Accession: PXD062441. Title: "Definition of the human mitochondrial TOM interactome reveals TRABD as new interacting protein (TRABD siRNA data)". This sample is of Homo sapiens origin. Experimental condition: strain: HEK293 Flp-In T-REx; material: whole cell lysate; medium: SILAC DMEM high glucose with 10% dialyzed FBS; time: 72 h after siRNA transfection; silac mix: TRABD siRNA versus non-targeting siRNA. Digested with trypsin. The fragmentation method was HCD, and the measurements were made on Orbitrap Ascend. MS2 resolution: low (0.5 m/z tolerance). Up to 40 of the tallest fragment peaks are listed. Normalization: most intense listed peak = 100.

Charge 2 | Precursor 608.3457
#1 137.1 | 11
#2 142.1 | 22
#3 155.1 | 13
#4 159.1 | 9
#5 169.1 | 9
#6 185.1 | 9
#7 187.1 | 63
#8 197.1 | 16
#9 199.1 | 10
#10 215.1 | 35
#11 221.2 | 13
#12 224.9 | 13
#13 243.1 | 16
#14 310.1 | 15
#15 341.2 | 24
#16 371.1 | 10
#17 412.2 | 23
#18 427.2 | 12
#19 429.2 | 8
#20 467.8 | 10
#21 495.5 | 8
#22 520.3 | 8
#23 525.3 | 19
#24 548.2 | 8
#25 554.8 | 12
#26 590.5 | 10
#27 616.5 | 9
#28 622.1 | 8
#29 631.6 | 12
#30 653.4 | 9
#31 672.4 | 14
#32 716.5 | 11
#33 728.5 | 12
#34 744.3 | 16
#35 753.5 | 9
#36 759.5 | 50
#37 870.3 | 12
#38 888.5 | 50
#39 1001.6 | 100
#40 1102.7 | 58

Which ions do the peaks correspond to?
155.1: y1 +K[Label:13C(6)15N(2)] | 341.2: y2 +W | 412.2: y3 +A | 525.3: y4 +L | 672.4: y5 +F | 759.5: y6 +S | 888.5: y7 +E | 1001.6: y8 +L | 1102.7: y9 +T | 215.1: b2 +IT | 137.1: y1-H2O | 197.1: b2-H2O | 187.1: a2 | 429.2: a4 | 159.1: immonium W

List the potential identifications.
ITLESFLAWK[Label:13C(6)15N(2)]
Certainty: 99%

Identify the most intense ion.
For m/z 1001.6, the assignment is y8: the last 8 residues (LESFLAWK), charge 1+.

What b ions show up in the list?
b2.